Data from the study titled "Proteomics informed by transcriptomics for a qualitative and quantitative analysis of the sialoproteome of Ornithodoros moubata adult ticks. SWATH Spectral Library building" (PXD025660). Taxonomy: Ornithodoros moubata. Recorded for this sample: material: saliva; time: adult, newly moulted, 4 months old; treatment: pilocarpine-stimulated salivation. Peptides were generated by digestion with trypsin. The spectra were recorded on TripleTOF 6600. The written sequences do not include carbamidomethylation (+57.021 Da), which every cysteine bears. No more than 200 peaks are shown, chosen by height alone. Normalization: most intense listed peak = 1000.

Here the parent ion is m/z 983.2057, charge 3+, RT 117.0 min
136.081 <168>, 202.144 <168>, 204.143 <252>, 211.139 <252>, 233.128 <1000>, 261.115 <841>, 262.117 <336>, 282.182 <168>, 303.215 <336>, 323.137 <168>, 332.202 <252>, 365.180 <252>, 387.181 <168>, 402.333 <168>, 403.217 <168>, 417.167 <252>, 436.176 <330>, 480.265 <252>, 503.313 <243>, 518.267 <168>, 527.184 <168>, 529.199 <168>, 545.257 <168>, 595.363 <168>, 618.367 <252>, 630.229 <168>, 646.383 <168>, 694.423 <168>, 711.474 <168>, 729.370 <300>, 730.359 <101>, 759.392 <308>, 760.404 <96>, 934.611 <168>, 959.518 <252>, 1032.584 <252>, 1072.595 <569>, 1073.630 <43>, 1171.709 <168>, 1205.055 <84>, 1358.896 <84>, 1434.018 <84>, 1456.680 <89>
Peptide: LNHPLALEALVPYVTGVEPSCALTVVGK, 0.90
Modified residues: only the fixed ones
Chemical formula: C134H219N33O39S
Precursor error: +2.2 ppm
Explained intensity: 28%
Backbone bonds with an ion: 7 of 27
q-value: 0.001
From protein: Vitellogenin (Vg, B6ZIV7)
Residues: 609-636
Species: Ornithodoros moubata
Measured neutral mass: 2946.595 Da
Order taken from the database: L1-H3, P4-A6, L7-A9, P12-L23, T24-V25, V26-K28
Marked peaks:
303.22  y3
503.31  y5
365.18  b3
646.38  b6
959.52  b9
480.27  b9²⁺
1072.60  b10
1171.71  b11
618.37  a6
282.18  int. PLA
387.18  int. TGVE